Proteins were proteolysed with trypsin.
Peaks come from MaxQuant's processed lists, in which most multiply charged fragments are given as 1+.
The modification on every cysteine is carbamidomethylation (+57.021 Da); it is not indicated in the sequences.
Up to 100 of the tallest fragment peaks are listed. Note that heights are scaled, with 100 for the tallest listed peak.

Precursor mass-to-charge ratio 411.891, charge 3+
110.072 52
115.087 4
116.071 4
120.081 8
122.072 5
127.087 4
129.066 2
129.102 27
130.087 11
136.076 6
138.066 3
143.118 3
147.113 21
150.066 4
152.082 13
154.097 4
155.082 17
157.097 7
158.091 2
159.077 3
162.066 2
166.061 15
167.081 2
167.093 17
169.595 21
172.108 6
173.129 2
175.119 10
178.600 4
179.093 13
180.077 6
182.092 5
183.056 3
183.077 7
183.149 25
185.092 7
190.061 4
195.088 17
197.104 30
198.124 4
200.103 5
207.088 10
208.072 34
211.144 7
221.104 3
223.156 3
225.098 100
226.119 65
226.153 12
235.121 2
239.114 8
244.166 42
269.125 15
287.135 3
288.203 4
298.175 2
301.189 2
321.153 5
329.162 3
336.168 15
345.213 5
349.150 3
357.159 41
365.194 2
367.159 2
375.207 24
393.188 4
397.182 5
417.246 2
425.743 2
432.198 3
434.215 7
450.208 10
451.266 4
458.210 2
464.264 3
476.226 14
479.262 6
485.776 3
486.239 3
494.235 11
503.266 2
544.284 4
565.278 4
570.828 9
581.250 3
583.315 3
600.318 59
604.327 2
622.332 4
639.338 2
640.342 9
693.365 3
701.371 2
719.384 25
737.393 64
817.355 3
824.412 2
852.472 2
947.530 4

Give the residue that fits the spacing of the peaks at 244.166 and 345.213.
They sit 101.047 apart, and that matches threonine (T) (residue mass 101.048).

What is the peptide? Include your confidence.
QASPLPGTHTPK [99%]

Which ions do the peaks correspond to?
147.113 → y1
244.166 → y2
345.213 → y3
583.315 → y5
640.342 → y6
737.393 → y7
425.743 → y8++
947.530 → y9
200.103 → b2
287.135 → b3
544.284 → b11++
129.102 → y1-H2O
130.087 → y1-NH3
226.153 → y2-H2O
464.264 → y4-H2O
622.332 → y6-H2O
719.384 → y7-H2O
182.092 → b2-H2O
183.077 → b2-NH3
269.125 → b3-H2O
367.159 → b4-NH3
479.262 → b5-H2O
172.108 → a2
298.175 → int. SPL
336.168 → int. HTP
393.188 → int. PGTH
397.182 → int. GTHT
494.235 → int. PGTHT
110.072 → immonium H